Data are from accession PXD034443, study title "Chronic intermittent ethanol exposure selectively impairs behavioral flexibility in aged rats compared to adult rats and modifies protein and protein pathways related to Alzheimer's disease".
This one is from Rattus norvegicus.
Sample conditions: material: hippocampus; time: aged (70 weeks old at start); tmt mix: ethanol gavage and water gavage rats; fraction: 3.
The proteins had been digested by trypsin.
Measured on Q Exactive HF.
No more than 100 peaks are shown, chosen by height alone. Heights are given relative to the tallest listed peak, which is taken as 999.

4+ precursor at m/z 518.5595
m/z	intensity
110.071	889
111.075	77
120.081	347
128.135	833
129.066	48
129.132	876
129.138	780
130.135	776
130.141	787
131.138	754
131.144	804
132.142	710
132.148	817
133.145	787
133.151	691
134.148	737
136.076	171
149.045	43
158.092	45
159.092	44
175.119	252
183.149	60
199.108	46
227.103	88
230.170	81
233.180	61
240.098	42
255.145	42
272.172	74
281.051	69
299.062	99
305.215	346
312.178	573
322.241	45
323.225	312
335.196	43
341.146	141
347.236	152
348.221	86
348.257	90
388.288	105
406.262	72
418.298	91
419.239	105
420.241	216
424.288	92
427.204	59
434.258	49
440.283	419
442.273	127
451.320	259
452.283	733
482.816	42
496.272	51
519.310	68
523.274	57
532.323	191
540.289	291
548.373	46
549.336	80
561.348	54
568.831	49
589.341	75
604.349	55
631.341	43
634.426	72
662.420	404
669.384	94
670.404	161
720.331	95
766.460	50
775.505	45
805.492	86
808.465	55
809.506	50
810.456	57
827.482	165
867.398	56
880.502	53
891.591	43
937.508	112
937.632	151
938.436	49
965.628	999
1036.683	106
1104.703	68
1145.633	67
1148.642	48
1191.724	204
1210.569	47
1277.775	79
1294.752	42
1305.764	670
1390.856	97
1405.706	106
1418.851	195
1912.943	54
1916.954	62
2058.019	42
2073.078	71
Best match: (+304.21)-DLK(+304.21)PENLILDHR [near certain]
Molecular formula: C80[13C]14H157N21[15N]4O26
Precursor mass error: +0.3 ppm
Intensity explained: 68%
Bonds covered: 9 of 11
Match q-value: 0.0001
Residues whose order the peaks leave open: L2-K3, P4-E5
Peaks accounted for:
- 110.07: H immonium
- 111.08: H immonium+i
- 128.14: reporter ion
- 129.13: reporter ion
- 129.14: reporter ion
- 130.14: reporter ion
- 130.14: reporter ion
- 131.14: reporter ion
- 131.14: reporter ion
- 132.14: reporter ion
- 132.15: reporter ion
- 133.15: reporter ion
- 133.15: reporter ion
- 134.15: reporter ion
- 158.09: y_1-NH3
- 175.12: y_1
- 305.22: intact tag
- 312.18: y_2
- 341.15: internal PEN
- 420.24: b_1
- 427.20: y_3
- 496.27: y_8-H2O²⁺
- 540.29: y_4
- 766.46: y_6
- 880.50: y_7
- 937.63: a_3
- 965.63: b_3
- 1191.72: b_5
- 1277.78: a_6
- 1305.76: b_6
- 1390.86: a_7
- 1418.85: b_7